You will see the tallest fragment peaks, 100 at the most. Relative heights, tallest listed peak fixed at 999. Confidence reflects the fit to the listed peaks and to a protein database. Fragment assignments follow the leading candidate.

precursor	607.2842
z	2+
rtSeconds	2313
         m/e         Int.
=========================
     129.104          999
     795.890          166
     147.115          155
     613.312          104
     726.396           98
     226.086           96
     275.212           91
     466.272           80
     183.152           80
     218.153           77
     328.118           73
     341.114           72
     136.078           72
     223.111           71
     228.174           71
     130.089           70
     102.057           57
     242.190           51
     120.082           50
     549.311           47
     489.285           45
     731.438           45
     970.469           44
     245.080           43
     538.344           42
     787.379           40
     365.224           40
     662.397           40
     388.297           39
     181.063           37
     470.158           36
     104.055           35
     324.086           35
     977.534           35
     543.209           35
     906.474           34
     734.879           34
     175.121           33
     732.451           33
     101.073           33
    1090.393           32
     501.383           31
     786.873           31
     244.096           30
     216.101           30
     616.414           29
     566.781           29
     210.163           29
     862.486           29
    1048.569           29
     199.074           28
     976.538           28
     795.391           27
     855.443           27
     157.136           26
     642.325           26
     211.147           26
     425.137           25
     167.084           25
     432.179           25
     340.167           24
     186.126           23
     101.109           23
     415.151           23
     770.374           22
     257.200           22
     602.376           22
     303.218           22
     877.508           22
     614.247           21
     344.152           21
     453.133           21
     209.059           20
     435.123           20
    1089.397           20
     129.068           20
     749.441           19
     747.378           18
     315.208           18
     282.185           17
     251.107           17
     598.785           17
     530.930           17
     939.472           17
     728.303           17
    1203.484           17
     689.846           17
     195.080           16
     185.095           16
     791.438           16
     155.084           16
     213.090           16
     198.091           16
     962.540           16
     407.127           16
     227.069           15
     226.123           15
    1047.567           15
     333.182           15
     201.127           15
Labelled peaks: {"147.115": "y1+ +K", "218.153": "y2+ +A", "365.224": "y3+ +F", "466.272": "y4+ +T", "613.312": "y5+ +M(+15.99)", "726.396": "y6+ +L", "855.443": "y7+ +E", "970.469": "y8+ +D", "244.096": "b2+ +EN", "129.104": "y1-H2O+", "130.089": "y1-NH3+", "201.127": "y2-NH3+", "549.311": "y5-CH4SO+", "662.397": "y6-CH4SO+", "791.438": "y7-CH4SO+", "906.474": "y8-CH4SO+", "226.086": "b2-H2O+", "227.069": "b2-NH3+", "341.114": "b3-H2O+", "470.158": "b4-H2O+", "102.057": "a1+", "216.101": "a2+", "101.109": "immonium K", "104.055": "immonium M", "120.082": "immonium F"}
Proposed peptides:
1. ENDELM(+15.99)TFAK, good
2. NEDELM(+15.99)TFAK, speculative
Another sequence also explains some of the peaks.
Mods: oxidation on M6 | Molecular formula: C51H80N12O20S | Error: +17.0 ppm | Explained intensity: 49% | Backbone bonds with an ion: 8 of 9 | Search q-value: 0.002 | Neutral mass: 1212.554 Da | Order not shown by the fragments: E1-N2

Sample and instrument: Experimental condition: material: bacterial cells; medium: meat simulation medium; time: exponential growth phase. enzyme=trypsin. Tandem mass spectra were obtained on Q Exactive HF-X by means of HCD fragmentation.